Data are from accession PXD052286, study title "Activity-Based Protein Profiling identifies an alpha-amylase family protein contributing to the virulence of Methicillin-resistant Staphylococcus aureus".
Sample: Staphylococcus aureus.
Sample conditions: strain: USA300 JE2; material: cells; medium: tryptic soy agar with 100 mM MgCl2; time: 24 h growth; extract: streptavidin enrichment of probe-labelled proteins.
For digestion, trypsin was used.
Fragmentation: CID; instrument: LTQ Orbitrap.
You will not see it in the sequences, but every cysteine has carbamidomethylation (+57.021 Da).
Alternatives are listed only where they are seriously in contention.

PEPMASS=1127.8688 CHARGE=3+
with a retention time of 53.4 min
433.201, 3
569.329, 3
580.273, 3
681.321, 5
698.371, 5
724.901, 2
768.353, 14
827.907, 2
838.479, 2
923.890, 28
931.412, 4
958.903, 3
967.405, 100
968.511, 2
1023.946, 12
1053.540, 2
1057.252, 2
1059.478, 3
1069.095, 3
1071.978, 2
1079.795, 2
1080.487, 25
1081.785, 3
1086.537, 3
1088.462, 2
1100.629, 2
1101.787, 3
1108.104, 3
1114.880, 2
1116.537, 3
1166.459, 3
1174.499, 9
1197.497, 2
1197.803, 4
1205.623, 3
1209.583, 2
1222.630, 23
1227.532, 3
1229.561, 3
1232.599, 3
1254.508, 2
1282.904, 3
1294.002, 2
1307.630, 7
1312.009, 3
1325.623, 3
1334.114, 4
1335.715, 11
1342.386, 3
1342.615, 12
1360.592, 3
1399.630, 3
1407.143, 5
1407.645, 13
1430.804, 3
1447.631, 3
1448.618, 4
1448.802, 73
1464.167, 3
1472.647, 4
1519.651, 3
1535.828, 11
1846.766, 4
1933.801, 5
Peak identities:
- y3 +EER, 433.201
- y4 +F, 580.273
- y5 +T, 681.321
- y6 +S, 768.353
- y7 +Y, 931.412
- y8 +Q, 1059.478
- y9 +D, 1174.499
- y10 +W, 1360.592
- y15, 1846.766
- y15^2, 923.890
- y16 +S, 1933.801
- y16^2, 967.405
- y17^2 +L, 1023.946
- y18^2 +L, 1080.487
- y23^2, 1342.615
- y24^2 +E, 1407.143
- b5, 569.329
- b6 +E, 698.371
- b11, 1222.630
- b12 +L, 1335.715
- b13 +L, 1448.802
- b14 +S, 1535.828
- y18-NH3^2, 1071.978
- y23-NH3^2, 1334.114
- y24^2 13C, 1407.645
Sequence: VQDIIEPNDVVLLSPACASWDQYSTFEER (prob. 99%)
Elemental formula: C149H225N37O51S
Precursor mass error: -0.7 ppm
Share of listed intensity explained: 77%
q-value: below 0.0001
Organism: Staphylococcus aureus
Neutral mass: 3380.585 Da
Residues the ladder does not order: V1-I5, P7-V11, P15-S19, E27-R29